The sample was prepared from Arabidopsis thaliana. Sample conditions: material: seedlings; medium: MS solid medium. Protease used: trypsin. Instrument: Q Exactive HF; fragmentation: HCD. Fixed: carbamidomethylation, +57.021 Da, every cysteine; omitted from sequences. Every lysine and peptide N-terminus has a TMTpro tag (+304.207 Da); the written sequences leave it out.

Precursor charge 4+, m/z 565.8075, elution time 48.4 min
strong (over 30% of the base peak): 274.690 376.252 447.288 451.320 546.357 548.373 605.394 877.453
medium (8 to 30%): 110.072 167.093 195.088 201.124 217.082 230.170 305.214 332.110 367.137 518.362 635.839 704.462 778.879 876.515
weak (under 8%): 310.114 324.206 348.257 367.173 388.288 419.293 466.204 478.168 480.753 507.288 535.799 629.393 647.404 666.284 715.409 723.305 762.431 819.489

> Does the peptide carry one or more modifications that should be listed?
Modifications to report: none.

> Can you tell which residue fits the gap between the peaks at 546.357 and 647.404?
A difference of 101.047 is observed; it matches threonine (T), residue mass 101.048.

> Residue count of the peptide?
Length: 17 residues.

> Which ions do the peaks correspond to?
y1+ +K 451.320 | y2+ +P 548.373 | y2++ 274.690 | y3+ +G 605.394 | y4+ +V 704.462 | y5+ +D 819.489 | y6+ +G 876.515 | y7++ +H 507.288 | y8++ +G 535.799 | y10++ +AE 635.839 | b1+ +A 376.252 | b2+ +A 447.288 | b3+ +V 546.357 | b4+ +T 647.404 | b5+ +D 762.431 | b6+ +D 877.453 | b13++ 778.879 | b4-H2O+ 629.393 | a1+ 348.257 | a2+ 419.293 | a3+ 518.362 | int(GH-CO) 167.093 | int(GH) 195.088 | int(VT) 201.124 | int(TD) 217.082 | int(HGD) 310.114 | int(TDD) 332.110 | int(GHGD) 367.137 | immonium H 110.072 | cleaved tag 305.214

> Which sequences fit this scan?
AAVTDDIAEGHGDVGPK
Reliability: confident, 99%
Runners-up: none

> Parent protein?
NAD-dependent malic enzyme 2, mitochondrial (NAD-ME2, Q8L7K9), residues 561 to 577; number of other genes with the same peptide: 3.

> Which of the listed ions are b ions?
b1, b2, b3, b4, b5, b6 and b13.

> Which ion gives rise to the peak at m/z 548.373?
m/z 548.373, ion y2+, the last 2 residues (PK), charge 1+.